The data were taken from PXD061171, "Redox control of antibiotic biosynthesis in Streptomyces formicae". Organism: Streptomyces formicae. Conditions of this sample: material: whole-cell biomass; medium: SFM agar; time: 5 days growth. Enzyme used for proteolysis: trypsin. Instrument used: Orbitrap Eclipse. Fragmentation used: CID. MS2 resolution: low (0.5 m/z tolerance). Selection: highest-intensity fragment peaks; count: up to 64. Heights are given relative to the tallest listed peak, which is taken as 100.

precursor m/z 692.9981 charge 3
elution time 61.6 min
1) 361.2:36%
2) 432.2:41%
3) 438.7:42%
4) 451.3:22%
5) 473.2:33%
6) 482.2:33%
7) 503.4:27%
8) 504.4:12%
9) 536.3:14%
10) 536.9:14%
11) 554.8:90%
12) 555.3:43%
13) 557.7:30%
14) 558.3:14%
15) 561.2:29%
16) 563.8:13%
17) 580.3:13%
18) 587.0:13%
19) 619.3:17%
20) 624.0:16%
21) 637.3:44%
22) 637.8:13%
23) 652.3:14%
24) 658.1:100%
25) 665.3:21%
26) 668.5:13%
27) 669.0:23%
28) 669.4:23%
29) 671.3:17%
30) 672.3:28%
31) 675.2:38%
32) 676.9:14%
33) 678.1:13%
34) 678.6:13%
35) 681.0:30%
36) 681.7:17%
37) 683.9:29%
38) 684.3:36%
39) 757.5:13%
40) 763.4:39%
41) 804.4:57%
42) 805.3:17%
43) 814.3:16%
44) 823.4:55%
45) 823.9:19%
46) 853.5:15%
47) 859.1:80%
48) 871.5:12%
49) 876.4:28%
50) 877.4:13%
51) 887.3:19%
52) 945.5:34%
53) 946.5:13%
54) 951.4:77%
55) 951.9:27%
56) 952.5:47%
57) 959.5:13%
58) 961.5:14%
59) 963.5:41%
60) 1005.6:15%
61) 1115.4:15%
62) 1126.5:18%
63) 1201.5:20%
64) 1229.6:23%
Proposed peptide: [TMTpro]-ASGQDLSYFDQEAGER - secure
PTMs: a TMTpro tag on the N-terminus | Chemical formula: C82[13C]7H134N22[15N]2O33 | Calculated monoisotopic mass: 2075.9721 Da | Error: +0.2 ppm | Matched intensity: 53% | Backbone bonds with an ion: 9 of 15 | Protein's organism: Streptomyces formicae
Annotation: 361.2 = y3+ | 432.2 = y4+ | 554.8 = b8-H2O++ | 557.7 = y9++ | 561.2 = y5+ | 563.8 = b8++ | 637.3 = b9++ | 658.1 = y11++ | 671.3 = y6-H2O+ | 672.3 = y6-NH3+ | 763.4 = b5+ | 804.4 = y7+ | 805.3 = y7+ isotope | 814.3 = b12-H2O++ | 823.4 = b12++ | 859.1 = b13++ | 876.4 = b6+ | 877.4 = b6+ isotope | 945.5 = b7-H2O+ | 951.4 = y8+ | 951.9 = b15++ | 963.5 = b7+ | 1126.5 = b8+ | 1201.5 = y10+